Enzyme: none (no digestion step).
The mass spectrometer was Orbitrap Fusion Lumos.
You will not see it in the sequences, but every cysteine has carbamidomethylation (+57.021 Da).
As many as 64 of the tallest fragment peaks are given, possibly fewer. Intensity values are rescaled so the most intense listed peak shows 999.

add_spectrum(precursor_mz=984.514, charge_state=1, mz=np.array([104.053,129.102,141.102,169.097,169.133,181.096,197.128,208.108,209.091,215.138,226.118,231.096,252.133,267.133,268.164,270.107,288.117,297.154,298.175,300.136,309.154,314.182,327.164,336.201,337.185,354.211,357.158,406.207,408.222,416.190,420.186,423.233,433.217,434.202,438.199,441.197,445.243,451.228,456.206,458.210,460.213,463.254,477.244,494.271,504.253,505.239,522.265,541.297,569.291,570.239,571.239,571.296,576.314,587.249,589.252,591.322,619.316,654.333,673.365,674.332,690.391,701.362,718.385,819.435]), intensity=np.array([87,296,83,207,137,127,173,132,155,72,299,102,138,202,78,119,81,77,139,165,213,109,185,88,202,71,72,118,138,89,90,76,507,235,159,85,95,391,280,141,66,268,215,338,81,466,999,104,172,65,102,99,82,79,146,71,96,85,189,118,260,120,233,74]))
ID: [-17.0265]-QPKNAPVTF
Confidence: near certain
Mods: cyclisation to pyroglutamate on the N-terminus
Elemental formula: C46H69N11O13
Intensity explained: 50%
Cleavages seen: 7 of 8
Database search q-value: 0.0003
From protein: STING ER exit protein (STEEP1, Q9H5V9)
Observed mass: 983.507 Da
Annotated peaks: a2 181.096; b2 209.091; y2 267.133; internal APV 268.164; internal PVT 298.175; internal KNA 314.182; b3 337.185; a4 423.233; b4-H2O 433.217; b4-NH3 434.202; y4-H2O 445.243; b4 451.228; y4 463.254; a5 494.271; b5-H2O 504.253; b5-NH3 505.239; b5 522.265; a6 591.322; b6 619.316; a7 690.391; b7-NH3 701.362; b7 718.385; b8 819.435